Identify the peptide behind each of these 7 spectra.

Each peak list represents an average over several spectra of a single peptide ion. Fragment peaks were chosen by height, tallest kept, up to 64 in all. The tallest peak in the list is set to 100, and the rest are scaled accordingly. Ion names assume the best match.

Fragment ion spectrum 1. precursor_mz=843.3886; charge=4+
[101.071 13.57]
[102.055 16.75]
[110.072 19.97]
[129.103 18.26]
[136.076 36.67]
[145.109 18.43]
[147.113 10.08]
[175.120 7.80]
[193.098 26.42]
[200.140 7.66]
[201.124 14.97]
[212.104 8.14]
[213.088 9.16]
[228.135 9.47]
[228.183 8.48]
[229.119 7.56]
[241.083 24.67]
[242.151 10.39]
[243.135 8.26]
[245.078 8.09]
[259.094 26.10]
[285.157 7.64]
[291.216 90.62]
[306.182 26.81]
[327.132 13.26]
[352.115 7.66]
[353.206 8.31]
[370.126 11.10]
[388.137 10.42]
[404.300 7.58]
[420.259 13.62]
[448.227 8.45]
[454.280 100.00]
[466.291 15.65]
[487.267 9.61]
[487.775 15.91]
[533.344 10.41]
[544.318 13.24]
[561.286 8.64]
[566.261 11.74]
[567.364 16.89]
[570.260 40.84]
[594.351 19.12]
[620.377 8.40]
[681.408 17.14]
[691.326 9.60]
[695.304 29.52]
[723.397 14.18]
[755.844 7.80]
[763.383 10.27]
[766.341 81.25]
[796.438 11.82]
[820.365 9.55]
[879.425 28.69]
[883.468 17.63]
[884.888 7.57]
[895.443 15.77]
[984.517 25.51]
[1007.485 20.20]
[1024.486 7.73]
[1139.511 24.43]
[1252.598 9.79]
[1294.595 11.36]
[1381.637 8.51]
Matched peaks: 291.22 [y1 +K[+144.1021]], 454.28 [y2 +Y], 567.36 [y3 +I], 681.41 [y4 +N], 796.44 [y5 +D], 883.47 [y6 +S], 984.52 [y7 +T], 353.21 [b2 +[+144.1021]-HA], 466.29 [b3 +L], 594.35 [b4 +Q], 723.40 [b5 +E], 895.44 [b7 +GD], 448.23 [b7^2], 1024.49 [b8 +E], 1139.51 [b9 +D], 570.26 [b9^2], 1252.60 [b10 +L], 1381.64 [b11 +E], 691.33 [b11^2], 755.84 [b12^2 +E], 820.37 [b13^2 +E], 884.89 [b14^2 +E], 763.38 [b6-NH3], 200.14 [internal NI-CO], 201.12 [internal VT], 228.14 [internal NI], 229.12 [internal DL], 241.08 [internal EE-H2O], 242.15 [internal LQ], 243.14 [internal LE], 245.08 [internal DE], 259.09 [internal EE], 370.13 [internal EEE-H2O], 388.14 [internal EEE], 101.07 [Imm-Q], 102.06 [Imm-E], 110.07 [Imm-H], 136.08 [Imm-Y], 145.11 [tag ion]
Ranked matches:
* [+144.1021]-HALQEGDEDLEEEEEEGFGVTSDNIYK[+144.1021] | near certain
PTMs: an iTRAQ 4-plex tag on the N-terminus and an iTRAQ 4-plex tag on K27 | Molecular formula: C138[13C]6H216N34[15N]2O57 | Theoretical neutral mass: 3369.5252 Da | Explained intensity: 64% | Bonds covered: 19 of 26

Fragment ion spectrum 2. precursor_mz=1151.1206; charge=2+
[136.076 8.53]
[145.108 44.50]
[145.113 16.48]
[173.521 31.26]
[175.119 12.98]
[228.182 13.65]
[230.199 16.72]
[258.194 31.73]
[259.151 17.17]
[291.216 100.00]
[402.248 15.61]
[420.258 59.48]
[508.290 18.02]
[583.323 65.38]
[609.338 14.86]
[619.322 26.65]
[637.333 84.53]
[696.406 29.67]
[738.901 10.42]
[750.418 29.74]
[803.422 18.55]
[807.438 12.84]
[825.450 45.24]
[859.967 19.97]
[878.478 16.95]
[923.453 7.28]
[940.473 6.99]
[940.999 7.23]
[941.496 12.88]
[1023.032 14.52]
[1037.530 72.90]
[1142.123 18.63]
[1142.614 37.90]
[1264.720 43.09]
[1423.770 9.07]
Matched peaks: 291.22 [y1 +K[+144.1021]], 420.26 [y2 +E], 583.32 [y3 +Y], 696.41 [y4 +L], 825.45 [y5 +E], 940.47 [y6 +D], 1037.53 [y7 +P], 1423.77 [y9 +K[+144.1021]N], 941.00 [y13^2], 258.19 [b1 +[+144.1021]-I], 508.29 [b3 +YS], 637.33 [b4 +E], 750.42 [b5 +I], 878.48 [b6 +Q], 1264.72 [b8 +K[+144.1021]N], 738.90 [b10^2 +PD], 803.42 [b11^2 +E], 859.97 [b12^2 +L], 941.50 [b13^2 +Y], 402.25 [y2-H2O], 807.44 [y5-H2O], 923.45 [y6-NH3], 619.32 [b4-H2O], 230.20 [a1], 609.34 [a4], 1142.12 [precursor-H2O^2], 1142.61 [precursor-NH3^2], 136.08 [Imm-Y], 145.11 [tag ion]
Ranked matches:
* [+144.1021]-IYSEIQK[+144.1021]NPDELYEK[+144.1021] | near certain
PTMs: an iTRAQ 4-plex tag on the N-terminus, an iTRAQ 4-plex tag on K7 and an iTRAQ 4-plex tag on K15 | Molecular formula: C96[13C]9H165N22[15N]3O32 | Theoretical neutral mass: 2300.2265 Da | Explained intensity: 89% | Bonds covered: 13 of 14

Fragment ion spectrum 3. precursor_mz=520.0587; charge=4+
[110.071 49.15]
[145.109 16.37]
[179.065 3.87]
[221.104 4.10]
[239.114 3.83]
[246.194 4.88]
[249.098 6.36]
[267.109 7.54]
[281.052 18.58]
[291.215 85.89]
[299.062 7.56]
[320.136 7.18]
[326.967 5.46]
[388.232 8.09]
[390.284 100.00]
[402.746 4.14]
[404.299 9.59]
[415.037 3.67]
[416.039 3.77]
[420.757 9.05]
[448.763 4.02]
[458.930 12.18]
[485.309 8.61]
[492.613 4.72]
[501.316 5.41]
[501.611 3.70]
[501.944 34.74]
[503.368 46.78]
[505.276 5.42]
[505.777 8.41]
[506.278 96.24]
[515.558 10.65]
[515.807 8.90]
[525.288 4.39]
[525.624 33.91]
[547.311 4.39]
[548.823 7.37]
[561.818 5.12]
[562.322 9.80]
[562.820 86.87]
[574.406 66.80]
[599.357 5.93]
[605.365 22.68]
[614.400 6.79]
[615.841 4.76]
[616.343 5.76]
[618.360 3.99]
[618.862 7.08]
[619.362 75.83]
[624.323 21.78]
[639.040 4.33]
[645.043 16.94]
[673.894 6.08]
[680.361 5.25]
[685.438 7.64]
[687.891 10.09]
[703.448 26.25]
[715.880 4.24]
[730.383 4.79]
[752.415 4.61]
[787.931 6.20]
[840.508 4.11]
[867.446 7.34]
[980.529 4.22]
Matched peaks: 291.22 [y1 +K[+144.1021]], 390.28 [y2 +V], 503.37 [y3 +I], 574.41 [y4 +A], 703.45 [y5 +E], 840.51 [y6 +H], 420.76 [y6^2], 485.31 [y10^3], 599.36 [y13^3 +NLD], 624.32 [b4], 448.76 [b5^2 +K[+144.1021]], 506.28 [b6^2 +D], 562.82 [b7^2 +L], 619.36 [b8^2 +I], 687.89 [b9^2 +H], 458.93 [b9^3], 752.42 [b10^2 +E], 501.94 [b10^3], 787.93 [b11^2 +A], 525.62 [b11^3], 685.44 [y5-H2O], 515.56 [precursor-H2O^4], 515.81 [precursor-NH3^4], 239.11 [internal HE-CO], 249.10 [internal HE-H2O], 267.11 [internal HE], 388.23 [internal DK[+144.1021]], 501.32 [internal LDK[+144.1021]], 614.40 [internal K[+144.1021]DLI], 616.34 [internal LDK[+144.1021]D], 110.07 [Imm-H], 145.11 [tag ion]
Ranked matches:
* [+144.1021]-HNLDK[+144.1021]DLIHEAIVK[+144.1021] | near certain
PTMs: an iTRAQ 4-plex tag on the N-terminus, an iTRAQ 4-plex tag on K5 and an iTRAQ 4-plex tag on K14 | Molecular formula: C85[13C]9H157N24[15N]3O25 | Theoretical neutral mass: 2076.2057 Da | Explained intensity: 80% | Bonds covered: 11 of 13

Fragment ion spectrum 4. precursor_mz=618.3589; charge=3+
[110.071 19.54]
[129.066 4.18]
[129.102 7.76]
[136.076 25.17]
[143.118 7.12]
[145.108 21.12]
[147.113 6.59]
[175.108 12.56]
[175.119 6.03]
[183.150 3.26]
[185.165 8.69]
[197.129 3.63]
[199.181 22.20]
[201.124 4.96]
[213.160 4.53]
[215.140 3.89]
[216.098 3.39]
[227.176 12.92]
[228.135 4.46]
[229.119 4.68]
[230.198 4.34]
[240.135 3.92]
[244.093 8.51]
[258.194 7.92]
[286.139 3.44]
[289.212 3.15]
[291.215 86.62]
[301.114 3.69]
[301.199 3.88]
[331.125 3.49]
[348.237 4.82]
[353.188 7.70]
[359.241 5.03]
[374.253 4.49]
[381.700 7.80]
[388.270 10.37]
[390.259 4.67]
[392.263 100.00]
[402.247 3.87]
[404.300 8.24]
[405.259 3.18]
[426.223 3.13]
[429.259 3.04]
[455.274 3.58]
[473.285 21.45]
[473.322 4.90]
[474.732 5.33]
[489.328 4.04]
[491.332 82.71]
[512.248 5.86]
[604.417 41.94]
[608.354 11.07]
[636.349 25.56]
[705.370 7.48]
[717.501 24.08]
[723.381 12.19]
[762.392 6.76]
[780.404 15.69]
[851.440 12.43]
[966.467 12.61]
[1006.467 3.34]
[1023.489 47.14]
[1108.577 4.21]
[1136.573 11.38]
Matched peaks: 291.22 [y1 +K[+144.1021]], 392.26 [y2 +T], 491.33 [y3 +V], 604.42 [y4 +I], 717.50 [y5 +L], 258.19 [b1 +[+144.1021]-I], 359.24 [b2 +T], 473.29 [b3 +N], 636.35 [b4 +Y], 723.38 [b5 +S], 780.40 [b6 +G], 851.44 [b7 +A], 966.47 [b8 +D], 1023.49 [b9 +G], 1136.57 [b10 +I], 374.25 [y2-H2O], 473.32 [y3-H2O], 455.27 [b3-H2O], 705.37 [b5-H2O], 762.39 [b6-H2O], 1006.47 [b9-NH3], 230.20 [a1], 608.35 [a4], 1108.58 [a10], 129.07 [internal GA], 185.17 [internal IV-CO], 199.18 [internal IL-CO], 201.12 [internal VT], 213.16 [internal IV], 216.10 [internal TN], 227.18 [internal IL], 244.09 [internal GAD], 286.14 [internal DGI], 301.11 [internal GADG], 331.13 [internal SGAD], 136.08 [Imm-Y], 145.11 [tag ion]
Ranked matches:
* [+144.1021]-ITNYSGADGILIVTK[+144.1021] | near certain
PTMs: an iTRAQ 4-plex tag on the N-terminus and an iTRAQ 4-plex tag on K15 | Molecular formula: C78[13C]6H141N19[15N]2O25 | Theoretical neutral mass: 1852.0549 Da | Explained intensity: 81% | Bonds covered: 14 of 14

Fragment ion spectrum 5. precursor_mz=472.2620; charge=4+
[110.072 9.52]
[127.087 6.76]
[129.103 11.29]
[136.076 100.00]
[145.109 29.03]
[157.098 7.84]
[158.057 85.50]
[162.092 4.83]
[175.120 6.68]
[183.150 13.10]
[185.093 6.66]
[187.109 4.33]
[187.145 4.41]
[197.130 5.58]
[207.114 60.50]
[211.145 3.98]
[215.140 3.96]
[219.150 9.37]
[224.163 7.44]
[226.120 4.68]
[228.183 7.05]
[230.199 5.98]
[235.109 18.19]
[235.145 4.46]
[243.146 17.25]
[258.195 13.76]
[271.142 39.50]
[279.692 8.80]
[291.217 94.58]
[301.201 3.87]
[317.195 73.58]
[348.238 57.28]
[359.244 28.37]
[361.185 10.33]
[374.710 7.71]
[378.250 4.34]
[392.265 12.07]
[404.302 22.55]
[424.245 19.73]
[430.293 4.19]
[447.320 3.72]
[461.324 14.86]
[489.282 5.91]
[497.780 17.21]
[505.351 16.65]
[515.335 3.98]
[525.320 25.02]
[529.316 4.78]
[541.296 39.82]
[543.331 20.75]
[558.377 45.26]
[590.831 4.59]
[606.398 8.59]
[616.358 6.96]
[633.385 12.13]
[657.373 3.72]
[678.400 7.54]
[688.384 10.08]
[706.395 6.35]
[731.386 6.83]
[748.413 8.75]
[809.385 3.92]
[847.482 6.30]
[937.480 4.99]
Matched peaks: 291.22 [y1 +K[+144.1021]], 447.32 [y2 +R], 224.16 [y2^2], 633.39 [y4 +GE], 317.20 [y4^2], 748.41 [y5 +D], 374.71 [y5^2], 847.48 [y6 +V], 424.25 [y6^2], 497.78 [y7^2 +F], 541.30 [y8^2 +S], 590.83 [y9^2 +V], 258.20 [b1 +[+144.1021]-I], 359.24 [b2 +T], 543.33 [b4 +PS], 706.40 [b5 +Y], 430.29 [y2-NH3], 616.36 [y4-NH3], 731.39 [y5-NH3], 525.32 [b4-H2O], 688.38 [b5-H2O], 230.20 [a1], 515.34 [a4], 678.40 [a5], 157.10 [internal PS-CO], 185.09 [internal PS], 187.11 [internal VS], 207.11 [internal SF-CO], 235.11 [internal SF], 136.08 [Imm-Y], 145.11 [tag ion]
Ranked matches:
* [+144.1021]-ITPSYVSFVDGERK[+144.1021] | near certain
PTMs: an iTRAQ 4-plex tag on the N-terminus and an iTRAQ 4-plex tag on K14 | Molecular formula: C80[13C]6H136N20[15N]2O25 | Theoretical neutral mass: 1885.0189 Da | Explained intensity: 59% | Bonds covered: 11 of 13

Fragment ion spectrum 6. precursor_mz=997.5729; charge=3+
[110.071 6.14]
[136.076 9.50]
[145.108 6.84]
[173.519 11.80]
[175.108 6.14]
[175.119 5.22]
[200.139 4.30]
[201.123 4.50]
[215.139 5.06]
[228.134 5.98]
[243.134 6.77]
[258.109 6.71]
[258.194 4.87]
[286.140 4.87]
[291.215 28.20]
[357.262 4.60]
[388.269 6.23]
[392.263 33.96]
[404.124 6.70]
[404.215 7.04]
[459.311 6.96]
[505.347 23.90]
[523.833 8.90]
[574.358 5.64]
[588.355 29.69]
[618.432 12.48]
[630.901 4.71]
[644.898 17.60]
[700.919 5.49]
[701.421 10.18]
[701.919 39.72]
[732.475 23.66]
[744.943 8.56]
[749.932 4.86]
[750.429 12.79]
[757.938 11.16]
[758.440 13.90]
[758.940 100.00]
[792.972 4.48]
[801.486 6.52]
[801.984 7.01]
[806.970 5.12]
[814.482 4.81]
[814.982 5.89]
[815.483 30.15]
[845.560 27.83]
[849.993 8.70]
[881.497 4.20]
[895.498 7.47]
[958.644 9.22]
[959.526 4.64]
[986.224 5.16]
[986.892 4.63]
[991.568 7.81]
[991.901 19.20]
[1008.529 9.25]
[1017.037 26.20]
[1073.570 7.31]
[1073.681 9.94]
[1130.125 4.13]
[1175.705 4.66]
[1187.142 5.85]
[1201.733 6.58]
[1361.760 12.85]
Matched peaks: 291.22 [y1 +K[+144.1021]], 392.26 [y2 +T], 505.35 [y3 +L], 618.43 [y4 +L], 732.48 [y5 +N], 845.56 [y6 +L], 958.64 [y7 +I], 1201.73 [y9 +QD], 1361.76 [y10 +C[+57.0215]], 459.31 [b4^2], 523.83 [b5^2 +E], 1175.71 [b6 +E], 588.36 [b6^2], 644.90 [b7^2 +L], 701.92 [b8^2 +N], 758.94 [b9^2 +N], 815.48 [b10^2 +I], 895.50 [b11^2 +C[+57.0215]], 959.53 [b12^2 +Q], 1017.04 [b13^2 +D], 1130.13 [b15^2 +IL], 1187.14 [b16^2 +N], 749.93 [b9-H2O^2], 750.43 [b9-NH3^2], 806.97 [b10-NH3^2], 1008.53 [b13-NH3^2], 991.57 [precursor-H2O^3], 991.90 [precursor-NH3^3], 200.14 [internal LN-CO], 215.14 [internal LT], 228.13 [internal LN], 243.13 [internal EL], 404.12 [internal C[+57.0215]QD], 145.11 [tag ion]
Ranked matches:
* [+144.1021]-K[+144.1021]K[+144.1021]VEEELNNIC[+57.0215]QDILNLLTK[+144.1021] | near certain
PTMs: an iTRAQ 4-plex tag on the N-terminus, an iTRAQ 4-plex tag on K1, an iTRAQ 4-plex tag on K2, carbamidomethylation on C11 and an iTRAQ 4-plex tag on K20 | Molecular formula: C120[13C]12H228N32[15N]4O39S | Theoretical neutral mass: 2989.6969 Da | Explained intensity: 73% | Bonds covered: 16 of 19

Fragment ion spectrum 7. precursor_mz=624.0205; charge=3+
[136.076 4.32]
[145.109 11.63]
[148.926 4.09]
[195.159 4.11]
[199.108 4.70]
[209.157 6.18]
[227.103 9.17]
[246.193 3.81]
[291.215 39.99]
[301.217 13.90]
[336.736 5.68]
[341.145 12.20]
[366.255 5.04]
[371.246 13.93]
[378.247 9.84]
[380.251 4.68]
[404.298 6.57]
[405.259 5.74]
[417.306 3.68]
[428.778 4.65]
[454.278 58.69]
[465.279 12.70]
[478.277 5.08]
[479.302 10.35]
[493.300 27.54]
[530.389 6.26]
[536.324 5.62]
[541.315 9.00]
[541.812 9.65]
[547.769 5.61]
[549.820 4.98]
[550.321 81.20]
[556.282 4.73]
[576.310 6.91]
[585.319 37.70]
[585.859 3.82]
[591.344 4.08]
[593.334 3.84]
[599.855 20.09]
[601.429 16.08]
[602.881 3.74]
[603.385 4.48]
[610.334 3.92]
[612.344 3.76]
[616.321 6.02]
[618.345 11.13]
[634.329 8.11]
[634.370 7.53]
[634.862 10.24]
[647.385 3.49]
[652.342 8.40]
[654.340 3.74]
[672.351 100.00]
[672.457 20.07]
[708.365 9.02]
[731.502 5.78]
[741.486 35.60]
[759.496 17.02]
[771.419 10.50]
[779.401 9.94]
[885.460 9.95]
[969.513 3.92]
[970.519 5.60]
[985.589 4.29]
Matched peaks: 291.22 [y1 +K[+144.1021]], 454.28 [y2 +Y], 585.32 [y3 +M], 672.35 [y4 +S], 771.42 [y5 +V], 885.46 [y6 +N], 556.28 [y8^2 +PE], 417.31 [b1 +[+144.1021]-K[+144.1021]], 209.16 [b1^2], 530.39 [b2 +L], 601.43 [b3 +A], 301.22 [b3^2], 336.74 [b4^2 +A], 759.50 [b5 +S], 380.25 [b5^2], 428.78 [b6^2 +P], 985.59 [b7 +E], 493.30 [b7^2], 550.32 [b8^2 +N], 599.86 [b9^2 +V], 654.34 [y4-H2O], 547.77 [y8-NH3^2], 741.49 [b5-H2O], 371.25 [b5-H2O^2], 541.32 [b8-H2O^2], 541.81 [b8-NH3^2], 591.34 [b9-NH3^2], 634.37 [b10-H2O^2], 634.86 [b10-NH3^2], 731.50 [a5], 618.35 [precursor-NH3^3], 199.11 [internal PE-CO], 227.10 [internal PE], 341.15 [internal PEN], 136.08 [Imm-Y], 145.11 [tag ion]
Ranked matches:
* [+144.1021]-K[+144.1021]LAASPENVSMYK[+144.1021] | near certain
PTMs: an iTRAQ 4-plex tag on the N-terminus, an iTRAQ 4-plex tag on K1 and an iTRAQ 4-plex tag on K13 | Molecular formula: C75[13C]9H140N19[15N]3O23S | Theoretical neutral mass: 1869.0395 Da | Explained intensity: 78% | Bonds covered: 12 of 12

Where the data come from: The sample comes from Plasmodium falciparum. The data were collected using HCD fragmentation.